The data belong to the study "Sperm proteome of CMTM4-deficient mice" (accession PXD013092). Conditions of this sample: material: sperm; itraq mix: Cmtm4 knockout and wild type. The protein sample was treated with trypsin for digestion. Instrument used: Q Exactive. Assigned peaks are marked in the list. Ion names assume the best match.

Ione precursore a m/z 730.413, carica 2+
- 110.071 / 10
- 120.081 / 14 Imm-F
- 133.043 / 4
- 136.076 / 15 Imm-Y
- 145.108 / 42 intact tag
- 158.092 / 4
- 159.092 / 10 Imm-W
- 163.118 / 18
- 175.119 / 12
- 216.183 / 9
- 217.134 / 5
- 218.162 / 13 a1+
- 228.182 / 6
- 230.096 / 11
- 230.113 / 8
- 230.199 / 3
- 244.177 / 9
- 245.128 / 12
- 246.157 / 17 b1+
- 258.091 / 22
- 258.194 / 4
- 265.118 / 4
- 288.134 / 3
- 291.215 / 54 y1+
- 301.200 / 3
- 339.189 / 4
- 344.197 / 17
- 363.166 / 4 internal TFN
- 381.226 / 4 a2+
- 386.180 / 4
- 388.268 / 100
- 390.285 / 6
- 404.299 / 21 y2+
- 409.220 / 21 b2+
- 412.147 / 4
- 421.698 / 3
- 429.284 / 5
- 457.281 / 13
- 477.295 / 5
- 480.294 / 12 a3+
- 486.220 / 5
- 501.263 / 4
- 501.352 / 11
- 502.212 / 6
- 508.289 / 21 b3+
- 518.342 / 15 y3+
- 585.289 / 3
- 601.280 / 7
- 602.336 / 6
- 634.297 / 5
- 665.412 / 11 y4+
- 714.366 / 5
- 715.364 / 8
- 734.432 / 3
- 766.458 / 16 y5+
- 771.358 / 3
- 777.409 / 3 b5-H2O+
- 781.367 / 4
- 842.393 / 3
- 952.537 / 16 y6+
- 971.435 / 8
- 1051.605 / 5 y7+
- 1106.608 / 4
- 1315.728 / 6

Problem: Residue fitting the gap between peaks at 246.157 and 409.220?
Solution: The gap equals 163.063 and corresponds to tyrosine (Y), which has a residue mass of 163.063.

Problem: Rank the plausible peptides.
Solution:
#1 [iTRAQ4plex]-TYVWTFNLK[iTRAQ4plex] | 99%

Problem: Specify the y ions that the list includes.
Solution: y1, y2, y3, y4, y5, y6 and y7.

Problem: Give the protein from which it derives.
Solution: Dynein axonemal heavy chain 17 (Dnah17, Q69Z23), residues 4454 to 4462 (shared; other genes: 2).

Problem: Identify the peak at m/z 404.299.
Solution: The ion y2+ gives the peak at m/z 404.299; it corresponds to the last 2 residues (LK), charge 1+.

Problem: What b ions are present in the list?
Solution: b1, b2 and b3.